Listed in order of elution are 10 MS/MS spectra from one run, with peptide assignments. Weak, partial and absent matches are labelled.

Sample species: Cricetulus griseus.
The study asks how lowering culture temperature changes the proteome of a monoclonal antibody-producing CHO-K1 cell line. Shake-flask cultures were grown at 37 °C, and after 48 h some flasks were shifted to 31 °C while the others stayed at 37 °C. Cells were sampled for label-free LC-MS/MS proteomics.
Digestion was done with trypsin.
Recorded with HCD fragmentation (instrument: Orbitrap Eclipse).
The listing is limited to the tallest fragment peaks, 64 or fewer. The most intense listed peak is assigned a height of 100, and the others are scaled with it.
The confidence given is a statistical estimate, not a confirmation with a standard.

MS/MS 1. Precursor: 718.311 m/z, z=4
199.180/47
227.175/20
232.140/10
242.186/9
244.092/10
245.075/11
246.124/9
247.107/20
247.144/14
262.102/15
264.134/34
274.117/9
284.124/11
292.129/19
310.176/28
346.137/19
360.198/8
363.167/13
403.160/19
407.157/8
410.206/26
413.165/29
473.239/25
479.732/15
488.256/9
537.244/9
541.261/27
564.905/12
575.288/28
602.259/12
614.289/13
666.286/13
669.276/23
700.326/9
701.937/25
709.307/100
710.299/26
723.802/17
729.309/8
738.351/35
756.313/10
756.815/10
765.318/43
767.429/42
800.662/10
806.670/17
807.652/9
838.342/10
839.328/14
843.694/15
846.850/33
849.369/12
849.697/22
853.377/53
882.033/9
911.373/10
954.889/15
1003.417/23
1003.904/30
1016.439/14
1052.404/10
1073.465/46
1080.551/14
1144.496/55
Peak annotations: 199.180 is a2; 227.175 is b2; 244.092 is y2-H2O; 245.075 is y2-NH3; 262.102 is y2; 284.124 is PGE internal; 413.165 is PGEE internal; 479.732 is y8++; 537.244 is y9++; 614.289 is y5; 666.286 is y11++; 701.937 is y17+++; 723.802 is y12++; 729.309 is y6; 765.318 is y13-H3PO4++; 767.429 is b7; 839.328 is y21+++; 846.850 is y14-H3PO4++; 911.373 is y15-H3PO4++; 954.889 is y16-H3PO4++; 1003.417 is y17-H3PO4++; 1052.404 is y17++; 1080.551 is b10
Peptide candidates:
1. LLKPGEEPSEYT(ph)DEEDTKDHSKQD [firm, 98%]

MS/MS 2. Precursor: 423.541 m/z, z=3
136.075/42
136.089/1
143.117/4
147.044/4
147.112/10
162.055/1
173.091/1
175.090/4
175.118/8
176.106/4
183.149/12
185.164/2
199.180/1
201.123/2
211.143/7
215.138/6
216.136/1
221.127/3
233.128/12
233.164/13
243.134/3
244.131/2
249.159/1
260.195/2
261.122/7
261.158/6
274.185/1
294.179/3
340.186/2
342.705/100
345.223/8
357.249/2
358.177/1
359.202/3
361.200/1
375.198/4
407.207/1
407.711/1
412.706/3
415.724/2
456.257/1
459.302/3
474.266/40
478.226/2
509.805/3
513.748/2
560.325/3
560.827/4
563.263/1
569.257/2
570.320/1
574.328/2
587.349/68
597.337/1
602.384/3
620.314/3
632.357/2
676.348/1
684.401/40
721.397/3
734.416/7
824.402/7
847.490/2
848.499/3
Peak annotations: 175.118 is y1; 215.138 is a2; 243.134 is b2; 361.200 is y6++; 412.706 is y7++; 459.302 is y4; 478.226 is y8++; 513.748 is y9++; 569.257 is y10-H2O++; 574.328 is y5; 721.397 is y6; 824.402 is y7
Peptide candidates:
1. LEAMCFDGVKR [good, 90%]

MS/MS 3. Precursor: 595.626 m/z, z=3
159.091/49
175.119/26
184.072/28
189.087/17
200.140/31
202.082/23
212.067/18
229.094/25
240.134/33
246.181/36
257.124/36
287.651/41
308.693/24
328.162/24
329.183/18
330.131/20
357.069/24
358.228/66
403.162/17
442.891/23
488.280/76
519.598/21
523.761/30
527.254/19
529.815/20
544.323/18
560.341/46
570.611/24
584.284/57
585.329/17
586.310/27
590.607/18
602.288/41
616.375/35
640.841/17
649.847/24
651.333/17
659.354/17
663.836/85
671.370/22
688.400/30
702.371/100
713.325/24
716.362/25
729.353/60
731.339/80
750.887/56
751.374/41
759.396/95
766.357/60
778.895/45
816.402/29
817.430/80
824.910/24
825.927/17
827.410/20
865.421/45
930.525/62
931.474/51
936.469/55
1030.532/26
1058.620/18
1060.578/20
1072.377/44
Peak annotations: 212.067 is b2-NH3; 229.094 is b2; 519.598 is y13+++; 544.323 is y4; 640.841 is y11++; 659.354 is y5; 716.362 is y6; 778.895 is y13++; 827.410 is y7-NH3; 931.474 is y8; 1030.532 is y9
Peptide candidates:
1. NNFELHVSQGDHFIK [good, 90%]

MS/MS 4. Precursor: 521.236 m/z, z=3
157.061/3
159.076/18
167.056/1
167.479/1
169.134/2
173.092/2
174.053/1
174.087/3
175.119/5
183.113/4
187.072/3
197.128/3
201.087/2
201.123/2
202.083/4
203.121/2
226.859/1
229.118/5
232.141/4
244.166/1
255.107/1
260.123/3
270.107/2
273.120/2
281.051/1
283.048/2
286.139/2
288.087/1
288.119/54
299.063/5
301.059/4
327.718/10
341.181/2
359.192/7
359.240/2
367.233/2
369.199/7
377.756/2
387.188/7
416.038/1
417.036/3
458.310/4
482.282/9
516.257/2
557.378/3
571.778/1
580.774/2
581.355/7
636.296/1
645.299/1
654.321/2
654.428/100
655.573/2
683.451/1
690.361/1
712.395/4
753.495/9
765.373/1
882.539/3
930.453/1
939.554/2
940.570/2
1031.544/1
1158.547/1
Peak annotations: 174.087 is a2; 175.119 is y1; 202.083 is b2; 232.141 is y2; 255.107 is b3-H2O; 273.120 is b3; 369.199 is y3; 482.282 is y4; 516.257 is y8++; 571.778 is y9-H2O++; 580.774 is y9++; 581.355 is y5; 636.296 is y10-H2O++; 645.299 is y10++; 712.395 is y6; 930.453 is y7
Peptide candidates:
1. NSAEETW(diox)MVIHGR [good, 90%]

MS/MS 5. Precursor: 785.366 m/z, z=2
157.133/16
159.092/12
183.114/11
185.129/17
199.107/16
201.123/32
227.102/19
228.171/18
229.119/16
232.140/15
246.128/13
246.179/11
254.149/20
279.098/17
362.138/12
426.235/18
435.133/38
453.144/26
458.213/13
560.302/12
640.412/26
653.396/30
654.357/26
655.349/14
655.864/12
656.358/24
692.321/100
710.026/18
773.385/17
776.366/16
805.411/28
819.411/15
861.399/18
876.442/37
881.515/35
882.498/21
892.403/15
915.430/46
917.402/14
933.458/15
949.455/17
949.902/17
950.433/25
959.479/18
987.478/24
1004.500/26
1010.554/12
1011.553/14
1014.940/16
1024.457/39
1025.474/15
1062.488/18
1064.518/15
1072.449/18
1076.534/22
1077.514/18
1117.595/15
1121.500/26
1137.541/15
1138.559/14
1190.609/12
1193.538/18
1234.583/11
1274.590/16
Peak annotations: 435.133 is b3-H2O; 453.144 is b3; 692.321 is y6; 776.366 is p-H2O++; 805.411 is y7; 876.442 is y8; 987.478 is y9-NH3; 1004.500 is y9; 1117.595 is y10
Peptide candidates:
1. EYC(cam)IQALPEFDGK [good, 85%]

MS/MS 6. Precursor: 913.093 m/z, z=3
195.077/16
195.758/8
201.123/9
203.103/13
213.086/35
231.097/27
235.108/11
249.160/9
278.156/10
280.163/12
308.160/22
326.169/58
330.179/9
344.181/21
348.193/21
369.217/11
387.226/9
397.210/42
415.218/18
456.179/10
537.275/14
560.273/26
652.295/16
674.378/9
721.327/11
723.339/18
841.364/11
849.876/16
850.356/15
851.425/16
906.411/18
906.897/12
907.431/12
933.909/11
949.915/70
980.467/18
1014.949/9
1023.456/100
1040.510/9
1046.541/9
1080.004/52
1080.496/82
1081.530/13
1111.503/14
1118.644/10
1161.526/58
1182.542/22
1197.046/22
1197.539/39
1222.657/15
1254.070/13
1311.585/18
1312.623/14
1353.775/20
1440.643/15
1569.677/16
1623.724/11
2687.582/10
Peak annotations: 201.123 is SL internal; 203.103 is a2; 213.086 is b2-H2O; 231.097 is b2; 235.108 is AY internal; 278.156 is y2; 326.169 is b3-H2O; 344.181 is b3; 348.193 is LAY internal; 387.226 is a4; 397.210 is b4-H2O; 415.218 is b4; 537.275 is y5; 560.273 is b5-H2O; 652.295 is y6; 723.339 is y7; 841.364 is y15-NH3++; 849.876 is y15++; 851.425 is y8; 906.411 is y16++; 949.915 is y17++; 980.467 is y9; 1014.949 is y18-NH3++; 1023.456 is y18++; 1080.004 is y19++; 1080.496 is y19++ iso1; 1111.503 is y10; 1161.526 is y20++; 1182.542 is y11; 1197.046 is y21++; 1197.539 is y21++ iso1; 1311.585 is y12; 1440.643 is y13; 1569.677 is y14
Peptide candidates:
1. ETLAYLFSLEEEEAMEKADSTAMK isolated at M+1 [firm, 99%]

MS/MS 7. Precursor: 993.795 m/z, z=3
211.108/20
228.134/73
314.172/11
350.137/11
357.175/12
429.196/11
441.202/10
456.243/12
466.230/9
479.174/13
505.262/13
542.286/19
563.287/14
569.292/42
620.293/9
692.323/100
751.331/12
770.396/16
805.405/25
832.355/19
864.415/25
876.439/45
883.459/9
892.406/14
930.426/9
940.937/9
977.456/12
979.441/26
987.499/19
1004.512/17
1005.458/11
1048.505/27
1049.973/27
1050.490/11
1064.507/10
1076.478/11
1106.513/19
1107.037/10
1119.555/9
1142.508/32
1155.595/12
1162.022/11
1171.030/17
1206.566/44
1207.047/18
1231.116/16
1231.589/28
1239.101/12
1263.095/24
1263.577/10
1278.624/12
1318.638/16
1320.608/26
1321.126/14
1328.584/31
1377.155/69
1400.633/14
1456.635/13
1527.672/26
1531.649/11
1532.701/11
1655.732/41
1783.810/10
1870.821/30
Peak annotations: 569.292 is b6; 876.439 is y8; 977.456 is y9; 1048.505 is y10; 1064.507 is y21++; 1119.555 is y11; 1318.638 is y14; 1400.633 is b15
Peptide candidates:
1. VGDSPIPGAGAYAEDM(ox)IGAAAATGDGDILMR isolated at M+1 [good, 85%]
2. VGDSPIP(ox)GAGAYAEDMIGAAAATGDGDILMR isolated at M+1 [speculative, 5%]
The site of the modification is ambiguous.

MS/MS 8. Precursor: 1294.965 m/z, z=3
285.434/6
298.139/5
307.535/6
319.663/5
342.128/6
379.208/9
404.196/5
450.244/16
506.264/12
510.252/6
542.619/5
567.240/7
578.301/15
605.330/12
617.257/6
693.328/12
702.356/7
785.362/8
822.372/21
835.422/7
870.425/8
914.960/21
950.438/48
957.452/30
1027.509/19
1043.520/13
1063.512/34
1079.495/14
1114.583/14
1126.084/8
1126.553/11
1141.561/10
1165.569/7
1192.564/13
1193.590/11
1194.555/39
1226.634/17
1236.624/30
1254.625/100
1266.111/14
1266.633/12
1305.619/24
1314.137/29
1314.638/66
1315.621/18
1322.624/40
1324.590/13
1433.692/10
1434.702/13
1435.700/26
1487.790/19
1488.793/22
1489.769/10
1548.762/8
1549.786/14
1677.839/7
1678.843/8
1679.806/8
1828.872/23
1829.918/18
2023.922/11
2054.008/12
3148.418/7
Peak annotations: 379.208 is y3; 450.244 is y4; 578.301 is y5; 605.330 is PPPVDV internal; 693.328 is y6; 822.372 is y7; 870.425 is b7; 950.438 is y8; 957.452 is b8; 1063.512 is y9; 1141.561 is b10; 1194.555 is y10; 1226.634 is a11; 1236.624 is b11-H2O; 1254.625 is b11; 1305.619 is y23-NH3++; 1314.137 is y23++; 1314.638 is y23++ iso1; 1322.624 is y11; 1435.700 is y12; 1548.762 is y13; 1677.839 is y14; 1678.843 is y14 iso1
Peptide candidates:
1. VFINVC(cam)HSPSIPPPVDVTEDELLQMLQEDQAGFR isolated at M+2 [good, 90%]

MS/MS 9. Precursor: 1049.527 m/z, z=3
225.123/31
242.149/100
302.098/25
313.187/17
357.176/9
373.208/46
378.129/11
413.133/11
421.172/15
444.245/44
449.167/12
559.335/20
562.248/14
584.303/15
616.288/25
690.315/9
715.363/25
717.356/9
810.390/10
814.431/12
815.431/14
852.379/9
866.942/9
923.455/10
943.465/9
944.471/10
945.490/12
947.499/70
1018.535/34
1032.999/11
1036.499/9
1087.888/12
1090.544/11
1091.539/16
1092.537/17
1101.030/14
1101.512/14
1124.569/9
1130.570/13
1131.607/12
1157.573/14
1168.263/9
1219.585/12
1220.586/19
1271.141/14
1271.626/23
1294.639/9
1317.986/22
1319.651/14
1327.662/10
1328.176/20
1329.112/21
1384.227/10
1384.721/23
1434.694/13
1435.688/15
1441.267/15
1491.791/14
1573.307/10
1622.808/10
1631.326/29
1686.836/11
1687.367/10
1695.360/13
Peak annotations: 559.335 is y5; 584.303 is b6-H2O; 945.490 is b9-H2O; 947.499 is y8; 1018.535 is y9; 1092.537 is b10; 1131.607 is y10; 1434.694 is b13-NH3; 1435.688 is b13-NH3 iso1
Peptide candidates:
1. SSLNTVIFTEPDFSYLEALAPYQPLAMK isolated at M+1 [tentative, 60%]

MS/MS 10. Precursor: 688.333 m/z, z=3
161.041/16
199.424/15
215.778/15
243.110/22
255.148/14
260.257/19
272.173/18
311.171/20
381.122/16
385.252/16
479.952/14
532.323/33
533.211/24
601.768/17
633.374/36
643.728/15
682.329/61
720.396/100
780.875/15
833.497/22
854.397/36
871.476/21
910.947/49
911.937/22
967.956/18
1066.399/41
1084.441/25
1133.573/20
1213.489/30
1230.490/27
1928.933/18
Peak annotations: 243.110 is b2; 255.148 is y2-NH3; 272.173 is y2; 385.252 is y3; 532.323 is y4; 633.374 is y5; 682.329 is p-H2O+++; 720.396 is y6; 780.875 is y13++; 833.497 is y7; 854.397 is y14++; 910.947 is y15++; 967.956 is y16++; 1066.399 is b9-NH3; 1213.489 is b10-NH3; 1230.490 is b10
Peptide candidates:
1. QNLFQEADDFLSTFLPR, carrying a sodium ion in place of a proton (+21.982 Da) at an undetermined site [good, 90%]